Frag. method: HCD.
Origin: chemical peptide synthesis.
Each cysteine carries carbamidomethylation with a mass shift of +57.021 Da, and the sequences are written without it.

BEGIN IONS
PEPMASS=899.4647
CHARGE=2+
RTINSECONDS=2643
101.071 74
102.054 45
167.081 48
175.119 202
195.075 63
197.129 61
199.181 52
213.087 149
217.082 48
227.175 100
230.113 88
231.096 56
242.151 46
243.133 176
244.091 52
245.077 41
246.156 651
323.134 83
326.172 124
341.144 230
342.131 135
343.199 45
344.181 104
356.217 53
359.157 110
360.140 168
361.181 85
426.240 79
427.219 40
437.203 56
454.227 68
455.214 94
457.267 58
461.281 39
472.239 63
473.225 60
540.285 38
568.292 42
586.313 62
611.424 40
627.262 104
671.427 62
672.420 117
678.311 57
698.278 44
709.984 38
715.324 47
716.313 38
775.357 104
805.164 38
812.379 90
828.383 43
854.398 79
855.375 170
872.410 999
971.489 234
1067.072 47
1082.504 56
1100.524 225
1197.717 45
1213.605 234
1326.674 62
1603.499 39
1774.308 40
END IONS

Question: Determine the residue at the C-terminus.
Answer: R = arginine.

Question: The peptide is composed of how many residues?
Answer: 16 amino acid residues.

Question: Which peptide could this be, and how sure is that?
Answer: ETQLLLEVPPSTEDAR, high

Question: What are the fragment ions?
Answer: {"y1 +R": 175.119, "y2 +A": 246.156, "y3 +D": 361.181, "y6 +STE": 678.311, "y7 +P": 775.357, "y8 +P": 872.410, "y9 +V": 971.489, "y10 +E": 1100.524, "y11 +L": 1213.605, "y12 +L": 1326.674, "b2 +ET": 231.096, "b3 +Q": 359.157, "b4 +L": 472.239, "y8-18": 854.398, "y8-17": 855.375, "y10-18": 1082.504, "b2-18": 213.087, "b3-18": 341.144, "b3-17": 342.131, "b4-18": 454.227, "b4-17": 455.214, "b5-17": 568.292, "a1": 102.054, "int(VP)": 197.129, "int(LL-28)": 199.181, "int(ED-28)": 217.082, "int(LL)": 227.175, "int(TQ)": 230.113, "int(QL)": 242.151, "int(LE)": 243.133, "int(ED)": 245.077, "int(EVP)": 326.172, "int(TQL)": 343.199, "int(LLE)": 356.217, "int(PPSTED)": 627.262, "Q immonium": 101.071}

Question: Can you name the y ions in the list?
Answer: y1, y2, y3, y6, y7, y8, y9, y10, y11 and y12.